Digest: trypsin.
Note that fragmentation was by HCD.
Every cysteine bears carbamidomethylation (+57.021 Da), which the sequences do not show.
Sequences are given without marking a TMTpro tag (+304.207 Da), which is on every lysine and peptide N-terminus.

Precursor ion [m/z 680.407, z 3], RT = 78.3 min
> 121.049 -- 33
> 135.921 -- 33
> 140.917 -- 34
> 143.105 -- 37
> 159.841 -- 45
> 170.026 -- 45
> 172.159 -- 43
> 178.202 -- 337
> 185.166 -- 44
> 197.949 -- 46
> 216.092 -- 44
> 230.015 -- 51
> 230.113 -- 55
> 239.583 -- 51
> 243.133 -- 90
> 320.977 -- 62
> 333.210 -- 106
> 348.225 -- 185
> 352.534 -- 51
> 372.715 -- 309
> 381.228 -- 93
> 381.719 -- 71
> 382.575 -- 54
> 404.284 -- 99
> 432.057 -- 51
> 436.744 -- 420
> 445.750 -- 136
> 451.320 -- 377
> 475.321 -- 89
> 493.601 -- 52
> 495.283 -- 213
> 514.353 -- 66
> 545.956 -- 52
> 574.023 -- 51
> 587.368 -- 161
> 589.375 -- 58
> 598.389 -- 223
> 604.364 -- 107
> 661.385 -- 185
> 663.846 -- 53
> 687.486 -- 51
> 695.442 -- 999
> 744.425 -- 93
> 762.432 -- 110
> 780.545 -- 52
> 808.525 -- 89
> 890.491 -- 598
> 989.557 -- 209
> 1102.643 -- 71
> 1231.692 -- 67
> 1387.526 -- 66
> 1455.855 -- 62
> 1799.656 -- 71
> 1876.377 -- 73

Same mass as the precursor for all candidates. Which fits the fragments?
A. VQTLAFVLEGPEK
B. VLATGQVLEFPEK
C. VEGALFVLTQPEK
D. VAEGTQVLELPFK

D (VAEGTQVLELPFK). In terms of matched b and y ions, the counts are 2 for A, 2 for B, 3 for C and 14 for D.

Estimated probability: 99%
Peak labels: 451.320 (y1), 598.389 (y2), 695.442 (y3), 348.225 (y3^2+), 808.525 (y4), 404.284 (b1), 475.321 (b2), 604.364 (b3), 661.385 (b4), 762.432 (b5), 890.491 (b6), 989.557 (b7), 1102.643 (b8), 1231.692 (b9), 744.425 (b5-H2O), 230.113 (internal-TQ), 243.133 (internal-LE)